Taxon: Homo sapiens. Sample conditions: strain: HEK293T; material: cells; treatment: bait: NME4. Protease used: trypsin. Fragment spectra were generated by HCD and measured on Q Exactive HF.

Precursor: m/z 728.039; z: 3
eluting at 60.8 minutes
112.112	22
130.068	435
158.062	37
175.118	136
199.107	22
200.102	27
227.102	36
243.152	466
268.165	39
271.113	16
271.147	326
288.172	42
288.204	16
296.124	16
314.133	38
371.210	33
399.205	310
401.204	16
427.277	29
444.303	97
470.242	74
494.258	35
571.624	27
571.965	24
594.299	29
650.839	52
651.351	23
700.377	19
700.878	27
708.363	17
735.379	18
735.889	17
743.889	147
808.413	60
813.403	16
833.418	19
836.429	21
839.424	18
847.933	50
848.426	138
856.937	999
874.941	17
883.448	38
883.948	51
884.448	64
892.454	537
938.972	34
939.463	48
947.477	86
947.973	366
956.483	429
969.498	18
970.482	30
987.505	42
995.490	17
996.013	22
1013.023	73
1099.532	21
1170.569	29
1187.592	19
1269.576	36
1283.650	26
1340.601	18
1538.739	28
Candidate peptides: {"[Delta:H(2)C(2)]-MLQAPESVLAEHYQDLRR": "90%"}
Modifications: an acetaldehyde adduct on the N-terminus
Monoisotopic mass: 2181.1001 Da
Explained intensity: 91%
Cleavages seen: 12 of 17
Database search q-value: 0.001
Source protein: Nucleoside diphosphate kinase, mitochondrial (NME4, O00746)
Location: 73-90
Taxon: Homo sapiens
Order not fixed by the main ion series: A10-E11, H12-D15, L16-R17
Annotated peaks: y(14)^2 856.937, y(15)^2 892.454, a(2) 243.152, a(1) 130.068, y(16)^2 956.483, y(16)-NH3^2 947.973, b(2) 271.147, b(3) 399.205, y(12)^2 743.889, y(14)-NH3^2 848.426, y(1) 175.118, y(3) 444.303, y(16)-H2O^2 947.477, b(4) 470.242, y(17)^2 1013.023, y(15)-NH3^2 13C 884.448, y(13)^2 808.413, y(10)^2 650.839, y(15)-NH3^2 883.948, y(14)-H2O^2 847.933, y(7) 987.505, y(15)-H2O^2 883.448, internal PES 314.133, b(1) 158.062, internal PE 227.102, y(7)^2 494.258, a(3) 371.210, y(7)-NH3 970.482, y(9)^2 594.299, y(9)-NH3 1170.569, y(3)-NH3 427.277, y(11)^2 13C 700.878, internal QA 200.102, y(10)-NH3 1283.650, internal PE-CO 199.107, y(8)-NH3 1099.532, y(9) 1187.592, y(11)^2 700.377, y(6)-NH3 833.418, y(12)-NH3^2 735.379, y(7)-H2O 969.498, b(17)-H2O^2 995.490, internal PES-H2O 296.124